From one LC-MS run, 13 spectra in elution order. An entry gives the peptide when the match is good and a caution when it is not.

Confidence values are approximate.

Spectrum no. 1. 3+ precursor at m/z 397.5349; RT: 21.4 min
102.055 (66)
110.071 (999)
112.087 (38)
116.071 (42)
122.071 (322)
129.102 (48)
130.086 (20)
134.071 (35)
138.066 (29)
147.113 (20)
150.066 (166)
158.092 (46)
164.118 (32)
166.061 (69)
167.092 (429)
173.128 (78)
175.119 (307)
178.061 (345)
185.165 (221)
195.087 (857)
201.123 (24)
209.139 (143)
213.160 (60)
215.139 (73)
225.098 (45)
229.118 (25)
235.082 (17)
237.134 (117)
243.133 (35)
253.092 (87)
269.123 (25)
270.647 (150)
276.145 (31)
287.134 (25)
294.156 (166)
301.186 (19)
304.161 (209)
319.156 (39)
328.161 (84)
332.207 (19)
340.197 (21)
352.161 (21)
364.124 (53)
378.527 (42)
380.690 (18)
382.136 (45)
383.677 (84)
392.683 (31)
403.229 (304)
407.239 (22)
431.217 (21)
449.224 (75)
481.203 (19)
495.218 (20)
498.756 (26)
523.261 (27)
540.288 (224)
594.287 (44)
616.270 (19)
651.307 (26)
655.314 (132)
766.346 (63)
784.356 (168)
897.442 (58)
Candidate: GHVLEN(+0.98)HVER (99%)
Elemental formula: C50H79N17O17
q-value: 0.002
Protein match: Inter-alpha-trypsin inhibitor heavy chain H1 (Itih1, Q61702)
Precursor neutral mass: 1189.583 Da
Peak annotations:
* 102.06 = immonium E
* 110.07 = immonium H
* 112.09 = immonium R-NH3
* 158.09 = y1-NH3
* 167.09 = a2
* 175.12 = y1
* 185.17 = int(VL-CO)
* 195.09 = b2
* 201.12 = int(VE-CO)
* 209.14 = int(HV-CO)
* 213.16 = int(VL)
* 215.14 = int(LE-CO)
* 225.10 = int(N(+0.98)H-CO)
* 229.12 = int(VE)
* 237.13 = int(HV)
* 243.13 = int(LE)
* 253.09 = int(N(+0.98)H)
* 270.65 = y4++
* 276.15 = b3-H2O
* 287.13 = y2-NH3
* 294.16 = b3
* 304.16 = y2
* 319.16 = y5-H2O++
* 328.16 = y5++
* 352.16 = int(N(+0.98)HV)
* 364.12 = int(EN(+0.98)H-H2O)
* 378.53 = y9+++
* 382.14 = int(EN(+0.98)H)
* 383.68 = y6-H2O++
* 392.68 = y6++
* 403.23 = y3
* 407.24 = b4
* 449.22 = y7++
* 481.20 = int(EN(+0.98)HV)
* 495.22 = int(LEN(+0.98)H)
* 498.76 = y8++
* 523.26 = y4-NH3
* 540.29 = y4
* 651.31 = b6
* 655.31 = y5
* 766.35 = y6-H2O
* 784.36 = y6
* 897.44 = y7

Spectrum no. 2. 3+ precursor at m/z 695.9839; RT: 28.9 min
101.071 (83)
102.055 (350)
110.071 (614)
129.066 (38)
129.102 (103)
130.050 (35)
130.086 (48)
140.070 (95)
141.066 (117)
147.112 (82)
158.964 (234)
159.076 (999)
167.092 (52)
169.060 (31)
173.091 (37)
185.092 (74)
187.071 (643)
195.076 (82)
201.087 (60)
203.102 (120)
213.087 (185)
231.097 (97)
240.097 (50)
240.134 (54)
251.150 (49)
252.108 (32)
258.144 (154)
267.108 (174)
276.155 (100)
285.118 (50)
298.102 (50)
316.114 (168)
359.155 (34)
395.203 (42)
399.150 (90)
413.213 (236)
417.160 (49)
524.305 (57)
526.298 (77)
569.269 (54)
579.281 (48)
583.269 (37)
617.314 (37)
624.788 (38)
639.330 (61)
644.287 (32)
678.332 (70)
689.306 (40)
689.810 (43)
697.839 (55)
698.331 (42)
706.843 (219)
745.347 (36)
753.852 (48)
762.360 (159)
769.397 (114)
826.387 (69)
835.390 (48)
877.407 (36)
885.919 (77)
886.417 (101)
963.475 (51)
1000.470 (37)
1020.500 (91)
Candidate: DAETEQGPTHGH(+57.02)GWLHEK (70%)
Precursor neutral mass: 2084.930 Da
Peak annotations:
* 101.07 = immonium Q
* 102.06 = immonium E
* 110.07 = immonium H
* 129.10 = y1-H2O
* 130.09 = y1-NH3
* 147.11 = y1
* 159.08 = a2
* 169.06 = b2-H2O
* 173.09 = int(AE-CO)
* 187.07 = b2
* 201.09 = int(AE)
* 203.10 = int(ET-CO)
* 213.09 = int(ET-H2O)
* 231.10 = int(ET)
* 251.15 = int(LH)
* 252.11 = int(GH(+57.02))
* 258.14 = y2-H2O
* 267.11 = int(HE)
* 276.16 = y2
* 298.10 = b3-H2O
* 316.11 = b3
* 359.16 = int(TEQ)
* 395.20 = y3-H2O
* 399.15 = b4-H2O
* 413.21 = y3
* 417.16 = b4
* 526.30 = y4
* 579.28 = y9++
* 644.29 = int(PTHGH(+57.02)G)
* 678.33 = y11++
* 697.84 = y12-H2O++
* 698.33 = y12-NH3++
* 706.84 = y12++
* 762.36 = y13-NH3++
* 769.40 = y6
* 826.39 = y14-H2O++
* 835.39 = y14++
* 877.41 = y15-NH3++
* 885.92 = y15++
* 886.42 = y15++ 13C
* 963.48 = y7
* 1020.50 = y8

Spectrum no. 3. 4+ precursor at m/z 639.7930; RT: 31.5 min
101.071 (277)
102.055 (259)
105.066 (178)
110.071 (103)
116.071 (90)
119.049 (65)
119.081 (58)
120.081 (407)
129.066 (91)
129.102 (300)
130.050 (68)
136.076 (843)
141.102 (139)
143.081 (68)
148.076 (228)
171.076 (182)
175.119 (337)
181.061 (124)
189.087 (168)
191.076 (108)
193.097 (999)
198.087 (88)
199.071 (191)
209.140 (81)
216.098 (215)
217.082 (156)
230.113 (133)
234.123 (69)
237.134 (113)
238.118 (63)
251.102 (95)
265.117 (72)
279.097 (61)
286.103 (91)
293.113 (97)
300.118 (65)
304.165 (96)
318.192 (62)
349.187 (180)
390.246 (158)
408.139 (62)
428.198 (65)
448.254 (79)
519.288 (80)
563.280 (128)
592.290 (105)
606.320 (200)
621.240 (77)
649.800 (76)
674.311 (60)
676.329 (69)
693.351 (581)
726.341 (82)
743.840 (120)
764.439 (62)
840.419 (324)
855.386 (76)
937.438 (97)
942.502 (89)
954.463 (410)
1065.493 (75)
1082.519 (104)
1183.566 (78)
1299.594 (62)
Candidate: (+57.02)-YKVDYESQSTDTQNFSSESKR (60%); YK(+57.02)VDYESQSTDTQNFSSESKR (10%)
Precursor neutral mass: 2555.143 Da
Peak annotations, taking the likeliest candidate:
* 101.07 = immonium Q
* 102.06 = immonium E
* 120.08 = immonium F
* 136.08 = immonium Y
* 171.08 = int(ST-H2O)
* 175.12 = y1
* 189.09 = int(ST)
* 193.10 = a1
* 198.09 = int(SQ-H2O)
* 199.07 = int(ES-H2O)
* 216.10 = int(SQ)
* 217.08 = int(ES)
* 230.11 = int(TQ)
* 251.10 = int(DY-CO)
* 265.12 = int(YE-CO)
* 279.10 = int(DY)
* 293.11 = int(YE)
* 349.19 = b2
* 390.25 = y3
* 408.14 = int(DYE)
* 428.20 = b6++
* 448.25 = b3
* 519.29 = y4
* 563.28 = b4
* 592.29 = y10++
* 606.32 = y5
* 649.80 = y11++
* 676.33 = y6-NH3
* 693.35 = y6
* 726.34 = b5
* 743.84 = y13++
* 840.42 = y7
* 855.39 = b6
* 937.44 = y8-NH3
* 954.46 = y8
* 1065.49 = y9-NH3
* 1082.52 = y9
* 1183.57 = y10

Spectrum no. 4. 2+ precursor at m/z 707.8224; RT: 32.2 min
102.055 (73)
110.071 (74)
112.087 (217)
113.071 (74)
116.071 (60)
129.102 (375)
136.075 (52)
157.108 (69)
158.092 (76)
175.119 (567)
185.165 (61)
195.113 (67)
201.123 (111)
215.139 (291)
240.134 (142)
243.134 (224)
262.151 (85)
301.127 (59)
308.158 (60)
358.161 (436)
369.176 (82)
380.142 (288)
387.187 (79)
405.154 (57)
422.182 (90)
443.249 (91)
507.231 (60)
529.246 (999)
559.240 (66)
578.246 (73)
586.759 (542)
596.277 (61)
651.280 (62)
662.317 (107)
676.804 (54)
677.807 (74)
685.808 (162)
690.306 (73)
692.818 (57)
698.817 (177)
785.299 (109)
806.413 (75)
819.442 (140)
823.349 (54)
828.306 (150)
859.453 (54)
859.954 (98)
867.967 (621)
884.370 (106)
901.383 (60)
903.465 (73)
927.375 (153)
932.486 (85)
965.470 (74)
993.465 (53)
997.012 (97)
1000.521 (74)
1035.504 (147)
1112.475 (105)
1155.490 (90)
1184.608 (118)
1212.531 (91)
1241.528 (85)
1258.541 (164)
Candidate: LEDIVTYHC(+57.02)SR, carrying a sodium ion in place of a proton (+21.982 Da) at an undetermined site (90%)
Precursor neutral mass: 1413.630 Da
Peak annotations:
* 102.06 = immonium E
* 110.07 = immonium H
* 112.09 = immonium R-NH3
* 136.08 = immonium Y
* 157.11 = y1-H2O
* 158.09 = y1-NH3
* 175.12 = y1
* 215.14 = a2
* 243.13 = b2
* 262.15 = y2
* 380.14 = b3
* 405.15 = y3-NH3
* 422.18 = y3
* 559.24 = y4
* 578.25 = y9-NH3++
* 586.76 = y9++
* 651.28 = y10++
* 698.82 = prec-H2O++
* 823.35 = y6
* 965.47 = a8
* 993.47 = b8
* 1035.50 = y8
* 1155.49 = y9-NH3

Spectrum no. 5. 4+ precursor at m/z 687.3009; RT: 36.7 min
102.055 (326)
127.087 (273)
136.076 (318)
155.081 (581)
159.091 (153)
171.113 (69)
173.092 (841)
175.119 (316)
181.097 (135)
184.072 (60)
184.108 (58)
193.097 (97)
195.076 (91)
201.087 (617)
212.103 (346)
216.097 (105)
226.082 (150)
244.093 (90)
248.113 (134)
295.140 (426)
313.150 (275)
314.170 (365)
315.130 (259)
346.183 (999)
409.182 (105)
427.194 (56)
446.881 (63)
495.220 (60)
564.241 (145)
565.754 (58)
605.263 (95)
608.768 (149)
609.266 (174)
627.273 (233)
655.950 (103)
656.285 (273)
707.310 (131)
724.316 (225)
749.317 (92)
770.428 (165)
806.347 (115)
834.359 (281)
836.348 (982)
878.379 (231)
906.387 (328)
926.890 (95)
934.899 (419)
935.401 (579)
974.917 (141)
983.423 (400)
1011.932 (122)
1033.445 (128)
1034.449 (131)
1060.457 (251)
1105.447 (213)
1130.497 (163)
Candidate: AENPTNPGPGGSGYWRPGN(+0.98)SGSGSDGNR (95%)
Elemental formula: C112H164N38O44
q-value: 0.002
Precursor neutral mass: 2745.174 Da
Peak annotations:
* 102.06 = immonium E
* 127.09 = int(PG-CO)
* 136.08 = immonium Y
* 155.08 = int(PG)
* 159.09 = immonium W
* 173.09 = a2
* 175.12 = y1
* 184.11 = int(NP-CO)
* 201.09 = b2
* 212.10 = int(NP)
* 216.10 = int(TN)
* 226.08 = int(EN-H2O)
* 244.09 = int(EN)
* 295.14 = int(NPT-H2O)
* 313.15 = int(NPT)
* 315.13 = b3
* 346.18 = y3
* 427.19 = int(NPTN)
* 495.22 = b5-H2O
* 605.26 = y6
* 608.77 = y25++++
* 609.27 = b6-H2O
* 627.27 = b6
* 655.95 = y20+++
* 707.31 = y22+++
* 749.32 = y8
* 834.36 = y16++
* 836.35 = y9
* 906.39 = y18++
* 934.90 = y19++
* 935.40 = y19++ 13C
* 974.92 = y20-NH3++
* 983.42 = y20++
* 1011.93 = y21++
* 1060.46 = y22++
* 1105.45 = y12

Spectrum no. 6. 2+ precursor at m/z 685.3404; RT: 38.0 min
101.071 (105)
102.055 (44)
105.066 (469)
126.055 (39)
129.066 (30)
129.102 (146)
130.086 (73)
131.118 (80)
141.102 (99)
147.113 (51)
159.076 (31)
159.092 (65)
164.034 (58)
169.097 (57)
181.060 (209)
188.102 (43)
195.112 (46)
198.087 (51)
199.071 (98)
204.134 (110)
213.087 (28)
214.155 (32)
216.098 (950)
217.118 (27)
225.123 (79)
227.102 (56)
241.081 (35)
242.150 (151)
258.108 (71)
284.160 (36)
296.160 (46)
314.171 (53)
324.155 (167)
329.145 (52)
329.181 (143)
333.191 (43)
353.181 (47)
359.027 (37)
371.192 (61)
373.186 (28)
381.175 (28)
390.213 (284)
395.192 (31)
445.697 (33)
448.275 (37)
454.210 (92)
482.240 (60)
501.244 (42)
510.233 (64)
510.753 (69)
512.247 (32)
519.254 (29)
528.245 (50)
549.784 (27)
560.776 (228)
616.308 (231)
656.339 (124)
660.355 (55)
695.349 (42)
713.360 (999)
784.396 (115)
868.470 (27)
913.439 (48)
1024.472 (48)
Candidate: SQLQEAPPE(+57.02)WK (60%)
Precursor neutral mass: 1368.666 Da
Peak annotations:
* 101.07 = immonium Q
* 102.06 = immonium E
* 129.10 = y1-H2O
* 130.09 = y1-NH3
* 141.10 = int(AP-CO)
* 147.11 = y1
* 159.09 = immonium W
* 169.10 = int(AP)
* 188.10 = a2
* 195.11 = int(PP)
* 198.09 = b2-H2O
* 199.07 = b2-NH3
* 214.16 = int(QL-CO)
* 216.10 = b2
* 242.15 = int(QL)
* 258.11 = int(QE)
* 329.15 = int(QEA)
* 329.18 = b3
* 333.19 = y2
* 353.18 = int(LQE-H2O)
* 371.19 = int(LQE)
* 381.18 = int(PPE(+57.02))
* 395.19 = int(EAPP)
* 501.24 = y3-H2O
* 512.25 = y8-H2O++
* 519.25 = y3
* 616.31 = y4
* 695.35 = y5-H2O
* 713.36 = y5
* 784.40 = y6
* 913.44 = y7
* 1024.47 = y8-NH3

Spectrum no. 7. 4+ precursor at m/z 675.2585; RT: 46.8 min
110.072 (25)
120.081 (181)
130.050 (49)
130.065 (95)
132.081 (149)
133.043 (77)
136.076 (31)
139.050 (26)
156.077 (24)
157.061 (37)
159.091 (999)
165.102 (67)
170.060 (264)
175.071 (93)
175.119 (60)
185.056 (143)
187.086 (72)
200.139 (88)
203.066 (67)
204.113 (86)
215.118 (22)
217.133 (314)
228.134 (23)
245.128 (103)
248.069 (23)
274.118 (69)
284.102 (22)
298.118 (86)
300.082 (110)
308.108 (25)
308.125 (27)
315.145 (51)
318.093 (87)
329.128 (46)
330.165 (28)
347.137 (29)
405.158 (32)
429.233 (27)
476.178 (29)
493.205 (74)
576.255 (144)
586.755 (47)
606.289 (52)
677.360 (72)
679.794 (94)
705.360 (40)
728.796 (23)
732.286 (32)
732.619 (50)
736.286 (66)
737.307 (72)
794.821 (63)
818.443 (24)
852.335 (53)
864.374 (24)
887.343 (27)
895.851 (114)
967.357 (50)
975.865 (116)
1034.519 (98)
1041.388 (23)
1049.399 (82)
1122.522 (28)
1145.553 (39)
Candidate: DSDWPFC(+57.02)SDDDWNH(+57.02)KC(+57.02)PSGC(+57.02)R (70%)
Precursor neutral mass: 2697.005 Da
Peak annotations:
* 110.07 = immonium H
* 120.08 = immonium F
* 133.04 = immonium C(cam)
* 159.09 = immonium W
* 175.07 = a2
* 175.12 = y1
* 185.06 = b2-H2O
* 203.07 = b2
* 217.13 = int(PF-CO)
* 245.13 = int(PF)
* 248.07 = int(C(+57.02)S)
* 300.08 = b3-H2O
* 308.11 = int(FC(+57.02))
* 318.09 = b3
* 405.16 = int(PFC(+57.02))
* 576.26 = y5
* 586.76 = y9++
* 679.79 = y10++
* 728.80 = y11-NH3++
* 732.29 = y17+++
* 732.62 = y17+++ 13C
* 736.29 = y6
* 737.31 = y11++
* 794.82 = y12++
* 852.34 = y13++
* 864.37 = y7
* 887.34 = y14-NH3++
* 895.85 = y14++
* 967.36 = y15-NH3++
* 975.87 = y15++
* 1049.40 = y16++

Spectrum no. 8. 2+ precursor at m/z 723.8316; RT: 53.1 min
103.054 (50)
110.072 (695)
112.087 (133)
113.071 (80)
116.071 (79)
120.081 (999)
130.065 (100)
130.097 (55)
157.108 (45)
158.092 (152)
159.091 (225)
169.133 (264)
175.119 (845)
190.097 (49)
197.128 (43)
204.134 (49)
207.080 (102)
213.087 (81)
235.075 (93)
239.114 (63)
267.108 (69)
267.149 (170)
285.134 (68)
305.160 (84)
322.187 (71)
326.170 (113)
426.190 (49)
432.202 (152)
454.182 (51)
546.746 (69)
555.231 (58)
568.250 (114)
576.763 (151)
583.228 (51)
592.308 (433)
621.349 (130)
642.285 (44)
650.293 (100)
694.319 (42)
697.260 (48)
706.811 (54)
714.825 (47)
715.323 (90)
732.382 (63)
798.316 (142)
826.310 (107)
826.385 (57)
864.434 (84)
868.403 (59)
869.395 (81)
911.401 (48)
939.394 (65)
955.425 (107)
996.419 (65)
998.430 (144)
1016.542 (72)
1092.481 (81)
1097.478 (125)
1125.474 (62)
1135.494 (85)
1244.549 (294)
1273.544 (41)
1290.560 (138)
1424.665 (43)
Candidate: FFHENELWFR + a sodium ion in place of a proton (+21.982 Da) (site open) (90%)
Protein match: Coagulation factor XII (F12, Q80YC5)
Precursor neutral mass: 1445.649 Da
Peak annotations:
* 110.07 = immonium H
* 112.09 = immonium R-NH3
* 120.08 = immonium F
* 157.11 = y1-H2O
* 158.09 = y1-NH3
* 159.09 = immonium W
* 175.12 = y1
* 267.15 = a2
* 285.13 = int(FH)
* 305.16 = y2-NH3
* 322.19 = y2
* 432.20 = b3
* 555.23 = a4
* 568.25 = y8-NH3++
* 576.76 = y8++
* 583.23 = b4
* 621.35 = y4
* 650.29 = y9++
* 714.83 = prec-H2O++
* 715.32 = prec-NH3++
* 732.38 = y5-H2O
* 798.32 = a6
* 826.31 = b6
* 864.43 = y6
* 911.40 = a7
* 939.39 = b7
* 998.43 = y7-NH3
* 1097.48 = a8
* 1125.47 = b8
* 1135.49 = y8-NH3

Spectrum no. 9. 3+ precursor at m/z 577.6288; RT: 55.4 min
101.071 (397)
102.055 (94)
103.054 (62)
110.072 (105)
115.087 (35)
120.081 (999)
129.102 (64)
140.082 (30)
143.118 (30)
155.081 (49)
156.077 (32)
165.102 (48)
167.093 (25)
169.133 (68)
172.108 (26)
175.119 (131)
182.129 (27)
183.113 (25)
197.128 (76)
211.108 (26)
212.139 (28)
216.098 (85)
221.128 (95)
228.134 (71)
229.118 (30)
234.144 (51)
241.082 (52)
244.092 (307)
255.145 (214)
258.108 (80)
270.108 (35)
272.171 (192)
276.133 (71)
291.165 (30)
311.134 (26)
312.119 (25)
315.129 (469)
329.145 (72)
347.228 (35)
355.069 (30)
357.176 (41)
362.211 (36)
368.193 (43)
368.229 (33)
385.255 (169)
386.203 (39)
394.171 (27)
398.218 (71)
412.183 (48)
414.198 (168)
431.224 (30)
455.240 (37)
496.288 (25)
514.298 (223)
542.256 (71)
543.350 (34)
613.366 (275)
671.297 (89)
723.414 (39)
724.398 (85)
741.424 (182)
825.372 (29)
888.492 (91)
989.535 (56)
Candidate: (+57.02)-ADAVQEATFQVELPR (75%)
Precursor neutral mass: 1729.865 Da
Peak annotations:
* 101.07 = a1
* 102.06 = immonium E
* 120.08 = immonium F
* 175.12 = y1
* 211.11 = int(VE-H2O)
* 216.10 = a2
* 228.13 = int(VQ)
* 229.12 = int(VE)
* 244.09 = b2
* 255.15 = y2-NH3
* 258.11 = int(QE)
* 272.17 = y2
* 276.13 = int(FQ)
* 311.13 = int(QEA-H2O)
* 315.13 = b3
* 329.15 = int(QEA)
* 357.18 = int(VQE)
* 362.21 = y6-H2O++
* 368.23 = y3-NH3
* 385.26 = y3
* 386.20 = a4
* 414.20 = b4
* 496.29 = y4-H2O
* 514.30 = y4
* 542.26 = b5
* 613.37 = y5
* 671.30 = b6
* 723.41 = y6-H2O
* 724.40 = y6-NH3
* 741.42 = y6
* 825.37 = b8-H2O
* 888.49 = y7
* 989.54 = y8

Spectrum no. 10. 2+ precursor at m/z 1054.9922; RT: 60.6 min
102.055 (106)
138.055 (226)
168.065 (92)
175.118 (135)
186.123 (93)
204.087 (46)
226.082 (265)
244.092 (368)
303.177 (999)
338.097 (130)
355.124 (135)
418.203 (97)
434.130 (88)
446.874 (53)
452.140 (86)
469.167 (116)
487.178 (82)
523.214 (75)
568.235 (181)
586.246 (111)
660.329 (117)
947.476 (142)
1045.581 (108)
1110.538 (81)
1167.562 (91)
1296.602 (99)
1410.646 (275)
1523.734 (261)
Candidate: ENENVINE(+57.02)YSSILEDQR (75%)
Precursor neutral mass: 2107.970 Da
Peak annotations:
* 102.06 = a1
* 175.12 = y1
* 226.08 = b2-H2O
* 244.09 = b2
* 303.18 = y2
* 355.12 = b3-H2O
* 418.20 = y3
* 469.17 = b4-H2O
* 487.18 = b4
* 568.24 = b5-H2O
* 586.25 = b5
* 660.33 = y5
* 947.48 = y8
* 1110.54 = y9
* 1296.60 = y10
* 1410.65 = y11
* 1523.73 = y12

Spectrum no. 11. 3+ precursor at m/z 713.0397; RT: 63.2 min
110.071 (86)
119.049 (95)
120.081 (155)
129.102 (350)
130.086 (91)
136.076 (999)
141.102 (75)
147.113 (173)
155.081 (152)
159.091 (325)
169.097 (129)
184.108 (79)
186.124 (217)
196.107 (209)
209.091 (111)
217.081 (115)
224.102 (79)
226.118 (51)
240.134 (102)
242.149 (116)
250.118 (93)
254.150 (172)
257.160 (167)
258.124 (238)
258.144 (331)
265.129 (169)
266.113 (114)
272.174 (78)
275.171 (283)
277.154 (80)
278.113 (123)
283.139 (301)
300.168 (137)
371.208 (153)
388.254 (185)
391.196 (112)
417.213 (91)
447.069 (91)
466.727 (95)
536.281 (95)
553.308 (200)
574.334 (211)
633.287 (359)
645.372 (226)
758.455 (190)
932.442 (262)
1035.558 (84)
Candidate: (+57.02)-NKPGVYTDVANYLAWIQK (65%); NK(+57.02)PGVYTDVANYLAWIQK (5%)
Precursor neutral mass: 2136.097 Da
Peak annotations, taking the likeliest candidate:
* 129.10 = y1-H2O
* 130.09 = y1-NH3
* 136.08 = immonium Y
* 147.11 = y1
* 155.08 = int(PG)
* 159.09 = immonium W
* 217.08 = int(TD)
* 242.15 = int(IQ)
* 250.12 = int(NY-CO)
* 254.15 = int(PGV)
* 257.16 = y2-H2O
* 258.12 = int(AW)
* 258.14 = y2-NH3
* 272.17 = a2
* 275.17 = y2
* 277.15 = b5++
* 278.11 = int(NY)
* 283.14 = b2-NH3
* 300.17 = b2
* 371.21 = int(LAW)
* 388.25 = y3
* 391.20 = int(NYL)
* 417.21 = int(PGVY)
* 466.73 = b8++
* 536.28 = b5-NH3
* 553.31 = b5
* 574.33 = y4
* 633.29 = int(PGVYTD)
* 645.37 = y5
* 758.46 = y6
* 932.44 = b8
* 1035.56 = y8

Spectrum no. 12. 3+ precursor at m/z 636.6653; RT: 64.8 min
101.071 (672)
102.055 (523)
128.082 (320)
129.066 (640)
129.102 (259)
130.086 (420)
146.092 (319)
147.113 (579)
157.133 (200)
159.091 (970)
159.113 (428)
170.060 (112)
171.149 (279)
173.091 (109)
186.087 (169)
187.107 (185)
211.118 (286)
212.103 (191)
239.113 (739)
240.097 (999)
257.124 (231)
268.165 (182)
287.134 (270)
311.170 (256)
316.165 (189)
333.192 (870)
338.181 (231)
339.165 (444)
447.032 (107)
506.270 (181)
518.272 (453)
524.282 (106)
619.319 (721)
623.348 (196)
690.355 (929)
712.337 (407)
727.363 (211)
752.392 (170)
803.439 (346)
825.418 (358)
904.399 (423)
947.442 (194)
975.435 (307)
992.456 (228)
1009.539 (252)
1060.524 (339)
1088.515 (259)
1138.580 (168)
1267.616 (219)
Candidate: QQVVSVEEALLATGQWK with a sodium ion in place of a proton (+21.982 Da); the site is not settled (90%)
Protein match: Thrombospondin-1 (Thbs1, P35441)
Precursor neutral mass: 1906.974 Da
Peak annotations:
* 101.07 = a1
* 102.06 = immonium E
* 129.10 = y1-H2O
* 130.09 = y1-NH3
* 147.11 = y1
* 159.09 = immonium W
* 159.11 = int(VS-CO)
* 173.09 = int(AT)
* 186.09 = int(GQ)
* 187.11 = int(VS)
* 239.11 = b2-H2O
* 240.10 = b2-NH3
* 257.12 = b2
* 287.13 = int(TGQ)
* 316.17 = y2-NH3
* 333.19 = y2
* 338.18 = b3-H2O
* 339.17 = b3-NH3
* 518.27 = y4
* 524.28 = b5-H2O
* 619.32 = y5
* 623.35 = b6-H2O
* 690.36 = y6
* 727.36 = y13++
* 752.39 = b7-H2O
* 803.44 = y7
* 904.40 = b8-NH3
* 975.44 = b9-NH3
* 992.46 = b9
* 1088.52 = b10-NH3
* 1138.58 = y10
* 1267.62 = y11

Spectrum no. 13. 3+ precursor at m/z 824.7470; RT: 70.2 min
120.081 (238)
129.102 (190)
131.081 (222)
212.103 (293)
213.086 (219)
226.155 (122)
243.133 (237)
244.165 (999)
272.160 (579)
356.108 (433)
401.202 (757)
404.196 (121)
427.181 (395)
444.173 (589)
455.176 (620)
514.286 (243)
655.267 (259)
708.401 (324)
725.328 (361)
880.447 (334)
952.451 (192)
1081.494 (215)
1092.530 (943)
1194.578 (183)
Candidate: (+57.02)-TLEIPGSSDPNIVPDGDFSSLVR (40%)
Precursor neutral mass: 2471.219 Da
Peak annotations:
* 120.08 = immonium F
* 131.08 = a1
* 212.10 = int(PN)
* 213.09 = int(DP)
* 243.13 = int(LE)
* 244.17 = a2
* 272.16 = b2
* 401.20 = b3
* 444.17 = int(PGSSD)
* 514.29 = b4
* 708.40 = y6
* 880.45 = y8
* 1092.53 = y10

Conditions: Species sampled: Mus musculus. Sample details: strain: CD1; material: plasma; extract: heparin-bound fraction; health: normal pancreas. Enzyme used for proteolysis: trypsin. Acquisition instrument: Q Exactive.